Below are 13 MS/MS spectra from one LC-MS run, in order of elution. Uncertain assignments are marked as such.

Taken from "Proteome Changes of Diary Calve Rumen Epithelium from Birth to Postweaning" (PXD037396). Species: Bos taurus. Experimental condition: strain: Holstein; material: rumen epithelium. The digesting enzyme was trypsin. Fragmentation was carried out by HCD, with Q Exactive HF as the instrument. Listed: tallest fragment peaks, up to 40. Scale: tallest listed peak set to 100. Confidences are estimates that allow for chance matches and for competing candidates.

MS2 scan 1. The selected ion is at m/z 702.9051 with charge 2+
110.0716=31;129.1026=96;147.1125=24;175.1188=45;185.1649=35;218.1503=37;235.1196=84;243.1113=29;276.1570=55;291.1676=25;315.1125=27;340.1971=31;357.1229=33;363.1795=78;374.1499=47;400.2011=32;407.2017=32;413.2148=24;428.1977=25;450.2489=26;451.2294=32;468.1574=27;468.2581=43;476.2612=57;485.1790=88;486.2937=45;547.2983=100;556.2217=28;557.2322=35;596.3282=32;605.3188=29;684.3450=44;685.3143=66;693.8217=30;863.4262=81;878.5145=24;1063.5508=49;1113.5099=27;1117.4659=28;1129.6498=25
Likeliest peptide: VLKTAHIDIHKE selected as M+1 (80%) / none of these (20%)
Observed mass: 1403.796 Da (M+1 peak)
Interpreted peaks: 110.07 immonium H, 185.16 a2+, 276.16 y2+, 413.21 y3+, 596.33 y10++, 878.51 b8+, 1063.55 y9+

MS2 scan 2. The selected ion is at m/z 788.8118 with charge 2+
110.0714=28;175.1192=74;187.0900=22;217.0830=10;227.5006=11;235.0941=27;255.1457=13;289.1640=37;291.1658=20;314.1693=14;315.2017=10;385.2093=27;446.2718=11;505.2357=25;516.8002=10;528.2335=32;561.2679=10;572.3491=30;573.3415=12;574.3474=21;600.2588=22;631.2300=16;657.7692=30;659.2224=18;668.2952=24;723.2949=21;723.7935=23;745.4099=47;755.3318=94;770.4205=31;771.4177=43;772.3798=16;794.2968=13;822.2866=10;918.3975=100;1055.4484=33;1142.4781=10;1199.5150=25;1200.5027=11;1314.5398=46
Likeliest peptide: MMN[+0.9840]GSHYSYSENR (99%)
Calculated monoisotopic mass: 1575.6082 Da
Intensity explained: 67%
Bond coverage: 11 of 12
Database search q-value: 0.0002
From protein: Parkinson disease protein 7 homolog (PARK7, Q5E946)
Observed mass: 1575.609 Da
Interpreted peaks: 110.07 immonium H, 175.12 y1+, 217.08 int. SE, 235.09 a2+, 289.16 y2+, 505.24 y4+, 528.23 y8++, 600.26 y10++, 631.23 a6+, 657.77 y11++, 659.22 b6+, 668.30 y5+, 723.29 y12++, 723.79 y12++ iso1, 755.33 y6+, 794.30 a7+, 822.29 b7+, 918.40 y7+, 1055.45 y8+, 1142.48 y9+, 1199.52 y10+, 1314.54 y11+

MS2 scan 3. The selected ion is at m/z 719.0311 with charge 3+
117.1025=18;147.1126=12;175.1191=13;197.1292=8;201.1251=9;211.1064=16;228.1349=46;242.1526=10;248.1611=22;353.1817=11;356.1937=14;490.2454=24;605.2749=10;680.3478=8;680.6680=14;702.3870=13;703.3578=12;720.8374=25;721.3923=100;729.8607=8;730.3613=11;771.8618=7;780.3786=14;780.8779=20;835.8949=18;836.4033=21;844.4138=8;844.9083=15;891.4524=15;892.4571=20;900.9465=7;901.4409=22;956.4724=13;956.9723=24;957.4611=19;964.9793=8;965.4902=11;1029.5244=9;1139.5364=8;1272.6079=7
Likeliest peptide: VQQLQTSVDQHGDSLRN[+0.9840]TK (65%) / VQQLQTSVDQHGDSLR[+0.9840]NTK (20%) / none of these (15%)
The peaks do not settle the modification site.
From protein: KRT4 protein (KRT4, A4IFP2)
Observed mass: 2154.071 Da
Interpreted peaks for the leading candidate: 147.11 y1+, 211.11 b2-NH3+, 228.13 b2+, 248.16 y2+, 356.19 b3+, 720.84 y13-NH3++, 891.45 y8+, 1139.54 y10-NH3+

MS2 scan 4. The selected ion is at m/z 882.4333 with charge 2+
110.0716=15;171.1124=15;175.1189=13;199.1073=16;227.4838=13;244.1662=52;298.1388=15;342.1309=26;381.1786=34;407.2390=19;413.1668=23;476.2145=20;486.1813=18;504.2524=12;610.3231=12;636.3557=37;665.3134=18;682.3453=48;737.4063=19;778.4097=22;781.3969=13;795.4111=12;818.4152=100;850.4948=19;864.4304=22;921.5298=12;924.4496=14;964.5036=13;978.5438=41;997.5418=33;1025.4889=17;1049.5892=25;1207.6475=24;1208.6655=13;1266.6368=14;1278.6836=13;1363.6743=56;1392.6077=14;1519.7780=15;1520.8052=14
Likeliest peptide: Q[-17.0265]ASTDAGTAGALTPQHVR (60%) / none of these (40%)
Observed mass: 1762.852 Da
Interpreted peaks: 110.07 immonium H, 175.12 y1+, 486.18 b5+, 636.36 y5+, 737.41 y6+, 818.42 y17-NH3++, 850.49 y7+, 921.53 y8+, 978.54 y9+, 1049.59 y10+, 1207.65 y12+, 1278.68 y13+

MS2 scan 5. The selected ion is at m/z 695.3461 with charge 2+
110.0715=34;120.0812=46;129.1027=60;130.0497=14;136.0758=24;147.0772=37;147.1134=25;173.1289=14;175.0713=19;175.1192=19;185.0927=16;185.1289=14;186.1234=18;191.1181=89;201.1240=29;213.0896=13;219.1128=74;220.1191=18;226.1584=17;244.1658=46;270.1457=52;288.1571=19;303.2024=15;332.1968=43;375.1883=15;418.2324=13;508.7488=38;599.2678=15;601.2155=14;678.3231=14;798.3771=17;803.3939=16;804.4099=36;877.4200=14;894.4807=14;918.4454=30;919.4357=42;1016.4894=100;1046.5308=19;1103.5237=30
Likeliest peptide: SSLSPNGSLEN[+0.9840]GVK (99%)
Calculated monoisotopic mass: 1388.6783 Da
Intensity explained: 27%
Bond coverage: 8 of 13
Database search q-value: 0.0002
Observed mass: 1388.678 Da
Interpreted peaks: 129.10 y1-H2O+, 147.08 a2+, 147.11 y1+, 175.07 b2+, 270.15 b3-H2O+, 288.16 b3+, 303.20 y3+, 375.19 b4+, 418.23 y4+, 804.41 y8+, 918.45 y9+

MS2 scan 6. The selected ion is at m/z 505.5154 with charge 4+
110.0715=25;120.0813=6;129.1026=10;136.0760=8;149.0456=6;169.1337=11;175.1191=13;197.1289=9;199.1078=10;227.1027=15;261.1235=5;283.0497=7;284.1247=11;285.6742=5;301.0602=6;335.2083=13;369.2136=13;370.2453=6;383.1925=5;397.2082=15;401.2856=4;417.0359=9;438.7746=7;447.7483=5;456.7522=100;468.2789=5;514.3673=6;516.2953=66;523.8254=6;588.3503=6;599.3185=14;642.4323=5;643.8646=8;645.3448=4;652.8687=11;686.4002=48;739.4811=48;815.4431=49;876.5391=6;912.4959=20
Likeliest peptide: TSGRGPPGHWIQVSHVFR selected as M+1 (40%) / TSGRGPPGHWIQ[+0.9840]VSHVFR (5%) / none of these (55%)
The 1 Da shift has two readings: isotope or deamidation.
Observed mass: 2018.032 Da (M+1 peak)
Interpreted peaks for the leading candidate: 110.07 immonium H, 120.08 immonium F, 175.12 y1+, 645.34 y5+

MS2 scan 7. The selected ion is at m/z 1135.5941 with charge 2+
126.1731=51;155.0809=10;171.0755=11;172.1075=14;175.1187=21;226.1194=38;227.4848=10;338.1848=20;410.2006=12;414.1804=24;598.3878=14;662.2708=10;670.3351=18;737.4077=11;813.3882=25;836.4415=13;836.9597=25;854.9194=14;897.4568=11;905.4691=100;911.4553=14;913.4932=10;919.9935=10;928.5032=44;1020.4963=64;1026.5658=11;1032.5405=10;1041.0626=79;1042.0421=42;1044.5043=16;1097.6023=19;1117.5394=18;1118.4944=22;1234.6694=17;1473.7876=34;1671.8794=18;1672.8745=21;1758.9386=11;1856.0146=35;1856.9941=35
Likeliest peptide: GMPGAPSPTPAAHALGEEGPALIK selected as M+1 (90%)
Calculated monoisotopic mass: 2268.1573 Da
Intensity explained: 44%
Bond coverage: 10 of 23
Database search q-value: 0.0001
From protein: AHNAK nucleoprotein 2 (AHNAK2, A0A3Q1MK97)
Observed mass: 2269.174 Da (M+1 peak)
Interpreted peaks: 226.12 int. PGA, 410.20 int. PGAPS, 414.18 b5+, 598.39 y6+, 737.41 y15++, 836.44 y17++, 913.49 y9+, 919.99 y19-NH3++, 928.50 y19++, 1026.57 y10+, 1032.54 y22-NH3++, 1041.06 y22++, 1097.60 y11+, 1234.67 y12+, 1473.79 y15+, 1671.88 y17+, 1672.87 y17+ iso1, 1758.94 y18+, 1856.01 y19+

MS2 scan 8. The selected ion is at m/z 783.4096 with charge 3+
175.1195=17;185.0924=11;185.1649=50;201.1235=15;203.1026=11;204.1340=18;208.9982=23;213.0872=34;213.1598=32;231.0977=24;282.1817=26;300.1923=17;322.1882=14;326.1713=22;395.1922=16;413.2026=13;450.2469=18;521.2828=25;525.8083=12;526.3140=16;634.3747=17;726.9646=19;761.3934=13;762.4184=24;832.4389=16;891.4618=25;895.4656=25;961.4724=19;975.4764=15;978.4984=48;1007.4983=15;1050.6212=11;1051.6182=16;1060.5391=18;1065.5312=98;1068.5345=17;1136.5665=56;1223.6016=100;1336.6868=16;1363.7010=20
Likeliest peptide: unknown
Observed mass: 2347.207 Da

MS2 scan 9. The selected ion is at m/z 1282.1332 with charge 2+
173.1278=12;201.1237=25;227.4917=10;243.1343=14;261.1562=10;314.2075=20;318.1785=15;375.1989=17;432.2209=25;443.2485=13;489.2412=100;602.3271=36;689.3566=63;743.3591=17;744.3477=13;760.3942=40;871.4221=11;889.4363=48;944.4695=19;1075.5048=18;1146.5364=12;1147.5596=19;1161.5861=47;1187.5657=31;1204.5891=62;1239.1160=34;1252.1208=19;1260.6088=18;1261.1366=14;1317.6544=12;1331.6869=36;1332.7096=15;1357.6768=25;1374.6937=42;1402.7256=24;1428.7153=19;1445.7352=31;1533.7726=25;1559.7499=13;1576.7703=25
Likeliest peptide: SLLEGQDSRMAGIGTREASLGGGGGGK selected as M+2 (50%) / SLLEGQ[+0.9840]DSRMAGIGTREASLGGGGGGK selected as M+1 (35%)
The 1 Da shift has two readings: isotope or deamidation.
From protein: KRT15 protein (KRT15, Q17QL7)
Observed mass: 2562.252 Da (M+2 peak)
Interpreted peaks for the leading candidate: 173.13 a2+, 201.12 b2+, 243.13 int. LE, 261.16 y3+, 314.21 b3+, 318.18 y4+, 375.20 y5+, 432.22 y6+, 443.25 b4+, 489.24 y7+, 602.33 y8+, 689.36 y9+, 743.36 b7+, 760.39 y10+, 871.42 y11-H2O+, 889.44 y11+

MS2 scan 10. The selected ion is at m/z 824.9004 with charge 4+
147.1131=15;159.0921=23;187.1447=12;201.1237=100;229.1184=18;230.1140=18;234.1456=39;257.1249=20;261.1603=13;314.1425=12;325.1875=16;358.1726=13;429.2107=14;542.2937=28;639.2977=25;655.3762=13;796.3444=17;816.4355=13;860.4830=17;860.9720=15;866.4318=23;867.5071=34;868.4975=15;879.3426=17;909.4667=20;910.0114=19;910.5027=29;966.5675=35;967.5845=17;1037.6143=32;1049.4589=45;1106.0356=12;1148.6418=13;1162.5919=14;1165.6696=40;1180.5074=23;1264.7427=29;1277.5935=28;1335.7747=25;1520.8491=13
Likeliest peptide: DIQNTQC[+57.0215]LLN[+0.9840]VEHLSAGC[+57.0215]PHVTLQFADSK (55%) / DIQNTQC[+57.0215]LLNVEHLSAGC[+57.0215]PHVTLQFADSK selected as M+1 (5%) / none of these (40%)
The 1 Da shift has two readings: isotope or deamidation.
Observed mass: 3295.572 Da
Interpreted peaks for the leading candidate: 147.11 y1+, 201.12 a2+, 229.12 b2+, 234.15 y2+, 866.43 y23+++, 909.47 y8+, 1106.04 y20++, 1162.59 y21++

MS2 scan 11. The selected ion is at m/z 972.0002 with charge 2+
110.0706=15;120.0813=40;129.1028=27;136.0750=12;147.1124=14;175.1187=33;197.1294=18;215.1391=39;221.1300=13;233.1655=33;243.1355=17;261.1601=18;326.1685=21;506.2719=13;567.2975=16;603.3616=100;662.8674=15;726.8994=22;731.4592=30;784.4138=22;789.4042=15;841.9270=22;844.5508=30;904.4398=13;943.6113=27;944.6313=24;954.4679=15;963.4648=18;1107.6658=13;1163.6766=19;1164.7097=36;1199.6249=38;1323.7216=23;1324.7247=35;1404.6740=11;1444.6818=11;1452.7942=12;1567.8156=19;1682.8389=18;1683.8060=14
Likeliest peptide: FLDN[+0.9840]GAC[+57.0215]GYVLKPAFLR selected as M+1 (90%)
Calculated monoisotopic mass: 1940.9819 Da
Intensity explained: 43%
Bond coverage: 8 of 16
From protein: 1-phosphatidylinositol 4,5-bisphosphate phosphodiesterase delta-1 (PLCD1, P10895)
Observed mass: 1941.986 Da (M+1 peak)
Interpreted peaks: 120.08 immonium F, 136.08 immonium Y, 175.12 y1+, 233.17 a2+, 261.16 b2+, 603.36 y5+, 731.46 y6+, 844.55 y7+, 943.61 y8+, 1163.68 y10+, 1323.72 y11+, 1324.72 y11+ iso1

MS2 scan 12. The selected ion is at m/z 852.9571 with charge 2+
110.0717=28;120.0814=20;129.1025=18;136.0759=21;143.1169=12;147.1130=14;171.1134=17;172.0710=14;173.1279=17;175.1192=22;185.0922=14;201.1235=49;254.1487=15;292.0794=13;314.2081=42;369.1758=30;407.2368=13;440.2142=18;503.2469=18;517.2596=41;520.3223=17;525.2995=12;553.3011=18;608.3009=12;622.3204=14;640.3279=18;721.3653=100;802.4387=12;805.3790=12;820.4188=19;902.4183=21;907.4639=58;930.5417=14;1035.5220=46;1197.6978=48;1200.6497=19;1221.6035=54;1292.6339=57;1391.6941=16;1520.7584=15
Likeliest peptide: SLLVAWQSVPGATGYR (99%)
Calculated monoisotopic mass: 1703.8995 Da
Intensity explained: 50%
Bond coverage: 8 of 15
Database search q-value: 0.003
From protein: Collagen alpha-1(VII) chain (COL7A1, A0AAA9TK71)
Observed mass: 1703.900 Da
Termini: one end was not made by the enzyme
Interpreted peaks: 136.08 immonium Y, 143.12 int. VA-CO, 171.11 int. VA, 173.13 a2+, 175.12 y1+, 201.12 b2+, 254.15 int. VPG, 314.21 b3+, 721.37 y7+, 907.46 y9+, 1035.52 y10+, 1221.60 y11+, 1292.63 y12+

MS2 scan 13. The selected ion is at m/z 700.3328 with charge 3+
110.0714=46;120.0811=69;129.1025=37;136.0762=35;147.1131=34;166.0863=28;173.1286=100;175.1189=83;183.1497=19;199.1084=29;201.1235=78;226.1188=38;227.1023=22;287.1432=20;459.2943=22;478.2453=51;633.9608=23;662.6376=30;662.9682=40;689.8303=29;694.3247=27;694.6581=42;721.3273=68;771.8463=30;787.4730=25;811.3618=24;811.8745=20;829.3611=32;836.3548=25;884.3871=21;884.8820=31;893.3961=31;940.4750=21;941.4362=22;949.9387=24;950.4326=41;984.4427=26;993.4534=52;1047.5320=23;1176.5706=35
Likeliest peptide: LSLQDAVSQGLIDQDMATR and a potassium ion in place of a proton (+37.956 Da), position not fixed by the fragments (40%) / none of these (60%)
Observed mass: 2097.977 Da
Interpreted peaks: 173.13 a2+, 175.12 y1+, 201.12 b2+, 478.25 y4+, 662.64 y18+++, 662.97 y18+++ iso1, 694.32 p-H2O+++, 694.66 p-NH3+++, 721.33 y6+, 829.36 y15++, 836.35 y7+, 884.39 y16-H2O++, 884.88 y16-NH3++, 893.40 y16++, 949.94 y17++, 950.43 y17++ iso1, 984.44 y18-H2O++, 993.45 y18++